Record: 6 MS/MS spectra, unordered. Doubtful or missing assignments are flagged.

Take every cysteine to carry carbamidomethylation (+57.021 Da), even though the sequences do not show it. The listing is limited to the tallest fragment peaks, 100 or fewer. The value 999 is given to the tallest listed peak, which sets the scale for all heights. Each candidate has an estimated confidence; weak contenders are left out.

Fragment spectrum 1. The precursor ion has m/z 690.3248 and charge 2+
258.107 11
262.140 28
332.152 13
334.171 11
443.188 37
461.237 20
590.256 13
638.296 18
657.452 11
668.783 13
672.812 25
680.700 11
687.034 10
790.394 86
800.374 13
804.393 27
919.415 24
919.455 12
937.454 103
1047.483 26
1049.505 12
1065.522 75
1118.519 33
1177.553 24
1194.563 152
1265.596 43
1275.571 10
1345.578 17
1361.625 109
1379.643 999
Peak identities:
| m/z | ion |
|---|---|
| 262.140 | y2 |
| 443.188 | b4 |
| 461.237 | y4 |
| 590.256 | b5 |
| 790.394 | y6 |
| 804.393 | b6 |
| 919.415 | b7 |
| 919.455 | y7-H2O |
| 937.454 | y7 |
| 1047.483 | b8 |
| 1065.522 | y8 |
| 1118.519 | b9 |
| 1194.563 | y9 |
| 1265.596 | y10 |
| 1379.643 | parent |
Top hit: NAEQFK(+86.04)DQADK (confidence 0.90)

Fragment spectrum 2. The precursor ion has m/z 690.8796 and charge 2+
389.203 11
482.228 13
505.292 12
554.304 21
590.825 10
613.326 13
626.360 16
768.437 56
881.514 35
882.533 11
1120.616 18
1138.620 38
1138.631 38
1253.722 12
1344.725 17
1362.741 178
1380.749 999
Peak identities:
| m/z | ion |
|---|---|
| 482.228 | b4-H2O |
| 505.292 | y7^2 |
| 554.304 | y4 |
| 613.326 | b5 |
| 626.360 | y9^2 |
| 768.437 | y5 |
| 881.514 | y6 |
| 1120.616 | y8-H2O |
| 1138.620 | y8 |
| 1380.749 | parent |
Top hit: EIEQLK(+86.04)EHLR (confidence 0.40); else another sequence or form (confidence 0.60)

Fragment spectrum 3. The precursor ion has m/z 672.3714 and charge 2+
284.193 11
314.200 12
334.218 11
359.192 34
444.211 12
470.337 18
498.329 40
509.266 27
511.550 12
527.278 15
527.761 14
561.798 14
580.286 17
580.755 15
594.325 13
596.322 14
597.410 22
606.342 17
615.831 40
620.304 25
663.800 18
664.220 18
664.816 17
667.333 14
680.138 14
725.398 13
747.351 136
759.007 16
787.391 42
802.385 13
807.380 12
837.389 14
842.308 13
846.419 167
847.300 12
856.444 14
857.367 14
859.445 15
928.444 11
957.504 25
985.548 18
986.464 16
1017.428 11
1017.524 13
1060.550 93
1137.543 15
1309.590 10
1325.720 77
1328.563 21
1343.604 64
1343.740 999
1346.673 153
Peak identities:
| m/z | ion |
|---|---|
| 284.193 | b3 |
| 359.192 | y3 |
| 498.329 | b4 |
| 615.831 | y11^2 |
| 747.351 | y7 |
| 846.419 | y8 |
| 985.548 | b9 |
| 1060.550 | y9 |
| 1343.740 | parent |
Top hit: LGIK(+86.04)VGETTPDK (confidence 0.40); else another sequence or form (confidence 0.60)

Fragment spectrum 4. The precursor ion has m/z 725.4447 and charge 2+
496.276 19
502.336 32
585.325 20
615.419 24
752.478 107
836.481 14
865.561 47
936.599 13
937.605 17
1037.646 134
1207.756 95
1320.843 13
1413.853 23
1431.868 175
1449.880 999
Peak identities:
| m/z | ion |
|---|---|
| 496.276 | b5-H2O |
| 502.336 | y3 |
| 585.325 | b6 |
| 615.419 | y4 |
| 752.478 | y5 |
| 865.561 | y6 |
| 936.599 | y7 |
| 1037.646 | y8 |
| 1207.756 | y10 |
| 1320.843 | y11 |
| 1449.880 | parent |
Top hit: ELGITALHIK(+86.04)LR (confidence 0.85); else another sequence or form (confidence 0.15)

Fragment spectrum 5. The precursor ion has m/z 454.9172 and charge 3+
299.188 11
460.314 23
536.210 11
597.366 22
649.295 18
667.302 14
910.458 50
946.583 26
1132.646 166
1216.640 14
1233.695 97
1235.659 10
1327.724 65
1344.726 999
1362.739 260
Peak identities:
| m/z | ion |
|---|---|
| 299.188 | y4^2 |
| 460.314 | y3 |
| 536.210 | b5-H2O |
| 597.366 | y4 |
| 649.295 | b6-H2O |
| 667.302 | b6 |
| 946.583 | y7 |
| 1132.646 | y9 |
| 1216.640 | b10 |
| 1233.695 | y10 |
| 1362.739 | parent |
Top hit: ETGEHLVHVK(+86.04)K (confidence 0.85); else another sequence or form (confidence 0.15)

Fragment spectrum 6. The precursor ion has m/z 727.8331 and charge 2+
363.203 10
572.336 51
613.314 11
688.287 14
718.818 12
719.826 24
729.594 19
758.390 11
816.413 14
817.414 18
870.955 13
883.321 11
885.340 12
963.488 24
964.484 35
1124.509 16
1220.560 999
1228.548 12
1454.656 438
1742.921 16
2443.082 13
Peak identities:
| m/z | ion |
|---|---|
| 572.336 | y4 |
| 718.818 | parent-H2O^2 |
| 816.413 | y6 |
| 883.321 | b7 |
| 963.488 | y7 |
| 1220.560 | y9 |
| 1454.656 | parent |
Top hit: SFPCFDEPNK(+86.04)K (confidence 0.30); else SFPCFDEPNKK(+86.04) (confidence 0.10); else another sequence or form (confidence 0.60)
Too few site-determining ions to place the modification firmly.

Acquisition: Biological source: Mus musculus. The study asks whether protein lactylation drives the transition from acute kidney injury to chronic kidney disease in mice. Severe and moderate ischemic AKI models (35 or 25 min bilateral renal ischemia) were compared, and the lactylome of kidney tissue was profiled over time after injury. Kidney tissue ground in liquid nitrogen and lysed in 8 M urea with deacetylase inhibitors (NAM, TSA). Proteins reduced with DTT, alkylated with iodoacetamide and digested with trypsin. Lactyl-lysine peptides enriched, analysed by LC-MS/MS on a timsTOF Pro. The digesting enzyme was trypsin. For these measurements the instrument was timsTOF Pro. Where isotope peaks gave a fragment's charge, it was converted to its singly charged m/z.